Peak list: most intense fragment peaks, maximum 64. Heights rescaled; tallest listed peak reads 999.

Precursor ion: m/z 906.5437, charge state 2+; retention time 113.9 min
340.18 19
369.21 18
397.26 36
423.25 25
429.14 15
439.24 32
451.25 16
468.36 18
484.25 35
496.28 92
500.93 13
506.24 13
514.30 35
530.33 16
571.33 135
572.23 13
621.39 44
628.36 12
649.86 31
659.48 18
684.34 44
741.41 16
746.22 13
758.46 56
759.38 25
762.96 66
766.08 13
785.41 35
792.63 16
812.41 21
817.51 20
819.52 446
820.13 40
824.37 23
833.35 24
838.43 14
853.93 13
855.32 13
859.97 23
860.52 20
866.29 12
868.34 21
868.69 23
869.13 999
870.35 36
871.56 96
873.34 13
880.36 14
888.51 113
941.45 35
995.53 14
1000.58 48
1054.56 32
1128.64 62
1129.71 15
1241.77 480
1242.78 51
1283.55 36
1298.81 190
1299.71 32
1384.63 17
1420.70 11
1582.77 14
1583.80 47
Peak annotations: [(514.30, "y5"), (571.33, "y6 +G"), (684.34, "y7 +I"), (812.41, "y8 +Q"), (941.45, "y9 +E"), (1054.56, "y10 +I"), (758.46, "b5"), (871.56, "b6 +I"), (1000.58, "b7 +E"), (1128.64, "b8 +Q"), (1241.77, "b9 +I"), (1298.81, "b10 +G"), (496.28, "y5-H2O"), (572.23, "y6 iso1"), (759.38, "b5 iso1"), (1129.71, "b8 iso1"), (1242.78, "b9 iso1"), (1299.71, "b10 iso1")]
Candidates, best first: {"[TMTpro]-AVLAVIEQIGPELVG": "almost certain"}
PTMs: a TMTpro tag on the N-terminus
Chemical formula: C77[13C]7H143N17[15N]2O24
Monoisotopic mass: 1811.0729 Da
Mass error: -0.0 ppm
Explained intensity: 37%
Protein: Enolase (eno, A0ABY3WSE9)
Protein positions: 67-81
Taxon: Streptomyces formicae
Cleavage: one end was not made by the enzyme

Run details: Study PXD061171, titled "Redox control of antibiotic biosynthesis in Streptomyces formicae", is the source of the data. Biological source: Streptomyces formicae. Sample conditions: material: whole-cell biomass; medium: SFM agar; time: 5 days growth. The peptides come from proteins digested with trypsin. These are CID spectra acquired on Orbitrap Eclipse. Fragment masses are of low resolution, good to about 0.5 m/z.